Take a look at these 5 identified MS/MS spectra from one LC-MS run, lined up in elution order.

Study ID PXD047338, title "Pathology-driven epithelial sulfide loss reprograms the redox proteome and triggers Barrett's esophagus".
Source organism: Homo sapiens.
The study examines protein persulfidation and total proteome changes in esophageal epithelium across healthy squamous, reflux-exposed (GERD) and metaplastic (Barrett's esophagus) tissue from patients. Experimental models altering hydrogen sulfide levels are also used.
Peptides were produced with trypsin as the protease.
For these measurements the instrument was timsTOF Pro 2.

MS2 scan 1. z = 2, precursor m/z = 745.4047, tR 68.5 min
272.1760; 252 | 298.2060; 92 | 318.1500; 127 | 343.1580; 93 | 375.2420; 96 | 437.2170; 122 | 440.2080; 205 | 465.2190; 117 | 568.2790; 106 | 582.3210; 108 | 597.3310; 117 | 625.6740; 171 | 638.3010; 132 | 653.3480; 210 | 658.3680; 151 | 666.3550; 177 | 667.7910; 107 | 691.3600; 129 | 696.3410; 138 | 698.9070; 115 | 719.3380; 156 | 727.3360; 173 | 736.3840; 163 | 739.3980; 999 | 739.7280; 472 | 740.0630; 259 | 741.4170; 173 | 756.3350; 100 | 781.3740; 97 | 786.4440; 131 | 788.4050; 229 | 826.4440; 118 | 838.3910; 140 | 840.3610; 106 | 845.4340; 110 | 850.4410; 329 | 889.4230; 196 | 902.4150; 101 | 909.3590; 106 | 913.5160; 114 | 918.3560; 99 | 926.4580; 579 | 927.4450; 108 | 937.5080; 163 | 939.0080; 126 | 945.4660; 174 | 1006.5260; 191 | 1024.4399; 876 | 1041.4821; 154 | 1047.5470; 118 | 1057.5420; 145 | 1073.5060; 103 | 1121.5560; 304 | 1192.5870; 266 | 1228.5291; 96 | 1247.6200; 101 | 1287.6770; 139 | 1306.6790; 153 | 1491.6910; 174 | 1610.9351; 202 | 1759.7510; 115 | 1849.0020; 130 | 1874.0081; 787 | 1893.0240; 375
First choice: LALADGVTM(ox)QVTVR
How sure: good
Alternatives: -
Formula: C63H112N18O21S
Calculated mass: 1488.7970 Da
Precursor mass error: -1.5 ppm
Explained intensity: 14%
Bonds covered: 7 of 13
Order not fixed by the main ion series: L1-A2, G6-V7, M9-V11, T12-R14
Peak labels:
272.1760; 252 (n/a) | 298.2060; 92 (n/a) | 318.1500; 127 (n/a) | 343.1580; 93 (n/a) | 375.2420; 96 (y3) | 437.2170; 122 (n/a) | 440.2080; 205 (n/a) | 465.2190; 117 (n/a) | 568.2790; 106 (n/a) | 582.3210; 108 (n/a) | 597.3310; 117 (n/a) | 625.6740; 171 (n/a) | 638.3010; 132 (n/a) | 653.3480; 210 (y12(2+)) | 658.3680; 151 (n/a) | 666.3550; 177 (n/a) | 667.7910; 107 (n/a) | 691.3600; 129 (n/a) | 696.3410; 138 (n/a) | 698.9070; 115 (n/a) | 719.3380; 156 (n/a) | 727.3360; 173 (n/a) | 736.3840; 163 (n/a) | 739.3980; 999 (n/a) | 739.7280; 472 (n/a) | 740.0630; 259 (n/a) | 741.4170; 173 (b8) | 756.3350; 100 (n/a) | 781.3740; 97 (n/a) | 786.4440; 131 (y7-64) | 788.4050; 229 (n/a) | 826.4440; 118 (n/a) | 838.3910; 140 (n/a) | 840.3610; 106 (n/a) | 845.4340; 110 (n/a) | 850.4410; 329 (y7) | 889.4230; 196 (n/a) | 902.4150; 101 (n/a) | 909.3590; 106 (n/a) | 913.5160; 114 (n/a) | 918.3560; 99 (n/a) | 926.4580; 579 (n/a) | 927.4450; 108 (n/a) | 937.5080; 163 (n/a) | 939.0080; 126 (n/a) | 945.4660; 174 (n/a) | 1006.5260; 191 (y9) | 1024.4399; 876 (n/a) | 1041.4821; 154 (n/a) | 1047.5470; 118 (n/a) | 1057.5420; 145 (n/a) | 1073.5060; 103 (n/a) | 1121.5560; 304 (y10) | 1192.5870; 266 (y11) | 1228.5291; 96 (n/a) | 1247.6200; 101 (n/a) | 1287.6770; 139 (y12-18) | 1306.6790; 153 (n/a) | 1491.6910; 174 (n/a) | 1610.9351; 202 (n/a) | 1759.7510; 115 (n/a) | 1849.0020; 130 (n/a) | 1874.0081; 787 (n/a) | 1893.0240; 375 (n/a)

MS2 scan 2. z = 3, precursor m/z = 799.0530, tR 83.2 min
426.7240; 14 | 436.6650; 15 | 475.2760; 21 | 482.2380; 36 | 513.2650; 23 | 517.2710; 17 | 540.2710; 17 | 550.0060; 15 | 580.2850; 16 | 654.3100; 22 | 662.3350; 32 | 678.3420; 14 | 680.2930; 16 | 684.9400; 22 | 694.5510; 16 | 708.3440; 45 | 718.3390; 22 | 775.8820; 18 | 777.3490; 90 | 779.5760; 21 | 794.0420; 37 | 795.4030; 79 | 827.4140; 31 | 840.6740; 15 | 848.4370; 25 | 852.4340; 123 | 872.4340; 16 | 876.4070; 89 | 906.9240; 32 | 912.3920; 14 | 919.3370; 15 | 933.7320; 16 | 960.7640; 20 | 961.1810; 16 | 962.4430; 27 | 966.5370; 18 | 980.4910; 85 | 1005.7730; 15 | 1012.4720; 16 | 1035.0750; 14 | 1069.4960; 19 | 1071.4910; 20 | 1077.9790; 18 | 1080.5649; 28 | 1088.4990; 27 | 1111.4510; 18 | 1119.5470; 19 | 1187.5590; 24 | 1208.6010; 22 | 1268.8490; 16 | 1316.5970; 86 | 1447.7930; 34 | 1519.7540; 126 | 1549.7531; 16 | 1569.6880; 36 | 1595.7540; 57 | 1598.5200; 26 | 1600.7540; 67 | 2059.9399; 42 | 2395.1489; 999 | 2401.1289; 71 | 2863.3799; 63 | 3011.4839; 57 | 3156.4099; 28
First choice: SAKM(ox)DIDVPDVEVQGPDWHLK
How sure: good
Alternatives: -
Formula: C105H163N27O35S
Calculated mass: 2394.1526 Da
Precursor mass error: -6.4 ppm
Explained intensity: 62%
Bonds covered: 9 of 20
Order not fixed by the main ion series: S1-D7, P9-D10, P16-D17, W18-K21
Peak labels:
426.7240; 14 (y7(2+)) | 436.6650; 15 (n/a) | 475.2760; 21 (n/a) | 482.2380; 36 (y8-17(2+)) | 513.2650; 23 (n/a) | 517.2710; 17 (n/a) | 540.2710; 17 (n/a) | 550.0060; 15 (n/a) | 580.2850; 16 (n/a) | 654.3100; 22 (n/a) | 662.3350; 32 (n/a) | 678.3420; 14 (n/a) | 680.2930; 16 (n/a) | 684.9400; 22 (n/a) | 694.5510; 16 (n/a) | 708.3440; 45 (b13(2+)) | 718.3390; 22 (n/a) | 775.8820; 18 (n/a) | 777.3490; 90 (b7) | 779.5760; 21 (n/a) | 794.0420; 37 (n/a) | 795.4030; 79 (y6) | 827.4140; 31 (n/a) | 840.6740; 15 (n/a) | 848.4370; 25 (n/a) | 852.4340; 123 (y7) | 872.4340; 16 (n/a) | 876.4070; 89 (b8) | 906.9240; 32 (b17(2+)) | 912.3920; 14 (n/a) | 919.3370; 15 (n/a) | 933.7320; 16 (n/a) | 960.7640; 20 (n/a) | 961.1810; 16 (n/a) | 962.4430; 27 (n/a) | 966.5370; 18 (n/a) | 980.4910; 85 (y8) | 1005.7730; 15 (n/a) | 1012.4720; 16 (n/a) | 1035.0750; 14 (n/a) | 1069.4960; 19 (n/a) | 1071.4910; 20 (n/a) | 1077.9790; 18 (n/a) | 1080.5649; 28 (n/a) | 1088.4990; 27 (b10) | 1111.4510; 18 (n/a) | 1119.5470; 19 (n/a) | 1187.5590; 24 (b11) | 1208.6010; 22 (y10) | 1268.8490; 16 (n/a) | 1316.5970; 86 (b12) | 1447.7930; 34 (n/a) | 1519.7540; 126 (y13) | 1549.7531; 16 (n/a) | 1569.6880; 36 (n/a) | 1595.7540; 57 (n/a) | 1598.5200; 26 (n/a) | 1600.7540; 67 (b15) | 2059.9399; 42 (n/a) | 2395.1489; 999 (p) | 2401.1289; 71 (n/a) | 2863.3799; 63 (n/a) | 3011.4839; 57 (n/a) | 3156.4099; 28 (n/a)

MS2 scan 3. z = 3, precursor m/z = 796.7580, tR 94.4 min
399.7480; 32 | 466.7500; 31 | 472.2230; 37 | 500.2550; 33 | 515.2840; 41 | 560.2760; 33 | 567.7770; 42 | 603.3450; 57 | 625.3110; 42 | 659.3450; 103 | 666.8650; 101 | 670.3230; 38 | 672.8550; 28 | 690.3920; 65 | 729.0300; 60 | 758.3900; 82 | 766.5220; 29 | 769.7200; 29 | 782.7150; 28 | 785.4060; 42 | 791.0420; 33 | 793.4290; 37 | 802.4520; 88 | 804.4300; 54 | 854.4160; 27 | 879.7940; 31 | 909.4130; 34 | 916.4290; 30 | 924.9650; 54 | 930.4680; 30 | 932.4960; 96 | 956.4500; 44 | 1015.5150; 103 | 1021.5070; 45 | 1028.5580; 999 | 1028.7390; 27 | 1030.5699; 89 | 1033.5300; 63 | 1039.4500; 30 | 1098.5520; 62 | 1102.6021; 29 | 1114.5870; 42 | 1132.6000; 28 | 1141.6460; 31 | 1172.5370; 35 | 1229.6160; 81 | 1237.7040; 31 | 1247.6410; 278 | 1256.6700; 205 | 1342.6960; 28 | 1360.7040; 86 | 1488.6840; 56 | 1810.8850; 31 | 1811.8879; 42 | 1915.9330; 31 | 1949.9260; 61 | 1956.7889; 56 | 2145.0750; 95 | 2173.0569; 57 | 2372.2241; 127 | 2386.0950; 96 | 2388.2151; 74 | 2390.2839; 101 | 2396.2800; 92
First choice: M(ox)KTILSNQTVDIPENVDITLK
How sure: good
Alternatives: -
Formula: C103H178N26O36S
Calculated mass: 2387.2618 Da
Precursor mass error: -4.0 ppm
Explained intensity: 50%
Bonds covered: 9 of 20
Order not fixed by the main ion series: M1-L5, P13-E14, N15-K21
Peak labels:
399.7480; 32 (n/a) | 466.7500; 31 (b8(2+)) | 472.2230; 37 (n/a) | 500.2550; 33 (n/a) | 515.2840; 41 (n/a) | 560.2760; 33 (n/a) | 567.7770; 42 (n/a) | 603.3450; 57 (b5) | 625.3110; 42 (n/a) | 659.3450; 103 (n/a) | 666.8650; 101 (n/a) | 670.3230; 38 (n/a) | 672.8550; 28 (n/a) | 690.3920; 65 (b6) | 729.0300; 60 (n/a) | 758.3900; 82 (n/a) | 766.5220; 29 (n/a) | 769.7200; 29 (n/a) | 782.7150; 28 (n/a) | 785.4060; 42 (b14-17(2+)) | 791.0420; 33 (n/a) | 793.4290; 37 (n/a) | 802.4520; 88 (y7) | 804.4300; 54 (b7) | 854.4160; 27 (n/a) | 879.7940; 31 (n/a) | 909.4130; 34 (n/a) | 916.4290; 30 (n/a) | 924.9650; 54 (n/a) | 930.4680; 30 (n/a) | 932.4960; 96 (b8) | 956.4500; 44 (n/a) | 1015.5150; 103 (b9-18) | 1021.5070; 45 (n/a) | 1028.5580; 999 (y9) | 1028.7390; 27 (n/a) | 1030.5699; 89 (n/a) | 1033.5300; 63 (b9) | 1039.4500; 30 (n/a) | 1098.5520; 62 (n/a) | 1102.6021; 29 (n/a) | 1114.5870; 42 (b10-18) | 1132.6000; 28 (b10) | 1141.6460; 31 (y10) | 1172.5370; 35 (n/a) | 1229.6160; 81 (b11-18) | 1237.7040; 31 (n/a) | 1247.6410; 278 (b11) | 1256.6700; 205 (y11) | 1342.6960; 28 (b12-18) | 1360.7040; 86 (b12) | 1488.6840; 56 (n/a) | 1810.8850; 31 (n/a) | 1811.8879; 42 (n/a) | 1915.9330; 31 (n/a) | 1949.9260; 61 (n/a) | 1956.7889; 56 (n/a) | 2145.0750; 95 (n/a) | 2173.0569; 57 (n/a) | 2372.2241; 127 (n/a) | 2386.0950; 96 (n/a) | 2388.2151; 74 (n/a) | 2390.2839; 101 (n/a) | 2396.2800; 92 (n/a)

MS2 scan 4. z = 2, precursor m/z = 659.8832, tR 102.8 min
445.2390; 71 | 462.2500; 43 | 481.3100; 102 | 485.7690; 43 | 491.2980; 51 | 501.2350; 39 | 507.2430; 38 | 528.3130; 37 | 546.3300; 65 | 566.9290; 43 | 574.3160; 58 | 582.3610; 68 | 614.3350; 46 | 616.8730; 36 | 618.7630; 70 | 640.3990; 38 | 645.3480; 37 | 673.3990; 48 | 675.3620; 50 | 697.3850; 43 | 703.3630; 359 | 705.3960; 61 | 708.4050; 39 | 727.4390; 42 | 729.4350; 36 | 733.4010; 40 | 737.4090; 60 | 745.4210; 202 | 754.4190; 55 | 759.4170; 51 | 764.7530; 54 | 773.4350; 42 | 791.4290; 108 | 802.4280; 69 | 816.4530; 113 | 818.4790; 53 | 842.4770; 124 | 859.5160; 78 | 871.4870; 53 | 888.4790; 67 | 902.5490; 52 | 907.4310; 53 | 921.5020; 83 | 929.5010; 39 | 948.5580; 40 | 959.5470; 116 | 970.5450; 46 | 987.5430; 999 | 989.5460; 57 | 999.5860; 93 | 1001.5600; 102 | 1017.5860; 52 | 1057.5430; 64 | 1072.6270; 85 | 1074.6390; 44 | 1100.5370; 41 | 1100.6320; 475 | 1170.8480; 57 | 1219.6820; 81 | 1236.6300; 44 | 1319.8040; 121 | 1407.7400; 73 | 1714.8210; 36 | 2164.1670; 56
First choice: GKVPVTYLELLS
How sure: good
Alternatives: -
Formula: C62H103N13O18
Calculated mass: 1317.7544 Da
Precursor mass error: -1.9 ppm
Explained intensity: 44%
Bonds covered: 5 of 11
Order not fixed by the main ion series: G1-V5, L8-E9, L11-S12
Peak labels:
445.2390; 71 (n/a) | 462.2500; 43 (n/a) | 481.3100; 102 (b5) | 485.7690; 43 (b9-17(2+)) | 491.2980; 51 (n/a) | 501.2350; 39 (n/a) | 507.2430; 38 (TYLE internal) | 528.3130; 37 (n/a) | 546.3300; 65 (n/a) | 566.9290; 43 (n/a) | 574.3160; 58 (n/a) | 582.3610; 68 (b6) | 614.3350; 46 (n/a) | 616.8730; 36 (n/a) | 618.7630; 70 (n/a) | 640.3990; 38 (n/a) | 645.3480; 37 (n/a) | 673.3990; 48 (n/a) | 675.3620; 50 (n/a) | 697.3850; 43 (n/a) | 703.3630; 359 (PVTYLE internal) | 705.3960; 61 (n/a) | 708.4050; 39 (n/a) | 727.4390; 42 (n/a) | 729.4350; 36 (n/a) | 733.4010; 40 (n/a) | 737.4090; 60 (y6) | 745.4210; 202 (b7) | 754.4190; 55 (n/a) | 759.4170; 51 (n/a) | 764.7530; 54 (n/a) | 773.4350; 42 (n/a) | 791.4290; 108 (n/a) | 802.4280; 69 (n/a) | 816.4530; 113 (n/a) | 818.4790; 53 (n/a) | 842.4770; 124 (n/a) | 859.5160; 78 (n/a) | 871.4870; 53 (n/a) | 888.4790; 67 (n/a) | 902.5490; 52 (n/a) | 907.4310; 53 (n/a) | 921.5020; 83 (n/a) | 929.5010; 39 (n/a) | 948.5580; 40 (n/a) | 959.5470; 116 (a9) | 970.5450; 46 (n/a) | 987.5430; 999 (b9) | 989.5460; 57 (n/a) | 999.5860; 93 (n/a) | 1001.5600; 102 (n/a) | 1017.5860; 52 (n/a) | 1057.5430; 64 (n/a) | 1072.6270; 85 (n/a) | 1074.6390; 44 (n/a) | 1100.5370; 41 (n/a) | 1100.6320; 475 (b10) | 1170.8480; 57 (n/a) | 1219.6820; 81 (n/a) | 1236.6300; 44 (n/a) | 1319.8040; 121 (n/a) | 1407.7400; 73 (n/a) | 1714.8210; 36 (n/a) | 2164.1670; 56 (n/a)

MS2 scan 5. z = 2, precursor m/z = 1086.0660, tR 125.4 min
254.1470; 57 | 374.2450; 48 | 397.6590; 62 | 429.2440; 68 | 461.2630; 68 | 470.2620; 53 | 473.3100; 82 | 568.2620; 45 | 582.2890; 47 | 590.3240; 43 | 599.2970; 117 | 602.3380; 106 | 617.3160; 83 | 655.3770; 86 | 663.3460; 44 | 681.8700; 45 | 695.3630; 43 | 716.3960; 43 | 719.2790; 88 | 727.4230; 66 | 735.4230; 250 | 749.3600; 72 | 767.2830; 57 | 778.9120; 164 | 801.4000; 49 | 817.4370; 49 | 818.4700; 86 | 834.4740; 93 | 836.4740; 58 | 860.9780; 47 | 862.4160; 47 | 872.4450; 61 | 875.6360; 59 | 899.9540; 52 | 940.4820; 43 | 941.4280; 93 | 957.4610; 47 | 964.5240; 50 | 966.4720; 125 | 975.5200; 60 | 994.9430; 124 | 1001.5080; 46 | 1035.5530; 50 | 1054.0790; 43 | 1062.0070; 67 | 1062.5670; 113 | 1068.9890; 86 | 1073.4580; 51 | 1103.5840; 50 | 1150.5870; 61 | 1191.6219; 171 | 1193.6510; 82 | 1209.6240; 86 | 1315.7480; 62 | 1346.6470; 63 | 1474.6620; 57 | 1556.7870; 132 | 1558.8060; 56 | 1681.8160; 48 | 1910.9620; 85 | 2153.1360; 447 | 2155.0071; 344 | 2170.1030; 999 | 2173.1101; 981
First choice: FILVENTYEEVVLQTVM(ox)K
How sure: good
Alternatives: -
Formula: C99H159N21O31S
Calculated mass: 2170.1232 Da
Precursor mass error: -2.6 ppm
Explained intensity: 10%
Bonds covered: 8 of 17
Order not fixed by the main ion series: F1-I2, E5-N6, E10-V11, V12-K18
Peak labels:
254.1470; 57 (n/a) | 374.2450; 48 (b3) | 397.6590; 62 (n/a) | 429.2440; 68 (n/a) | 461.2630; 68 (n/a) | 470.2620; 53 (n/a) | 473.3100; 82 (b4) | 568.2620; 45 (n/a) | 582.2890; 47 (n/a) | 590.3240; 43 (n/a) | 599.2970; 117 (n/a) | 602.3380; 106 (n/a) | 617.3160; 83 (n/a) | 655.3770; 86 (n/a) | 663.3460; 44 (n/a) | 681.8700; 45 (n/a) | 695.3630; 43 (n/a) | 716.3960; 43 (b6) | 719.2790; 88 (n/a) | 727.4230; 66 (n/a) | 735.4230; 250 (n/a) | 749.3600; 72 (n/a) | 767.2830; 57 (n/a) | 778.9120; 164 (n/a) | 801.4000; 49 (n/a) | 817.4370; 49 (b7) | 818.4700; 86 (n/a) | 834.4740; 93 (y7) | 836.4740; 58 (n/a) | 860.9780; 47 (n/a) | 862.4160; 47 (n/a) | 872.4450; 61 (n/a) | 875.6360; 59 (n/a) | 899.9540; 52 (n/a) | 940.4820; 43 (n/a) | 941.4280; 93 (n/a) | 957.4610; 47 (n/a) | 964.5240; 50 (n/a) | 966.4720; 125 (n/a) | 975.5200; 60 (n/a) | 994.9430; 124 (n/a) | 1001.5080; 46 (n/a) | 1035.5530; 50 (n/a) | 1054.0790; 43 (n/a) | 1062.0070; 67 (n/a) | 1062.5670; 113 (y9) | 1068.9890; 86 (n/a) | 1073.4580; 51 (n/a) | 1103.5840; 50 (n/a) | 1150.5870; 61 (n/a) | 1191.6219; 171 (y10) | 1193.6510; 82 (n/a) | 1209.6240; 86 (n/a) | 1315.7480; 62 (n/a) | 1346.6470; 63 (n/a) | 1474.6620; 57 (n/a) | 1556.7870; 132 (n/a) | 1558.8060; 56 (n/a) | 1681.8160; 48 (y14-17) | 1910.9620; 85 (y16) | 2153.1360; 447 (n/a) | 2155.0071; 344 (n/a) | 2170.1030; 999 (n/a) | 2173.1101; 981 (n/a)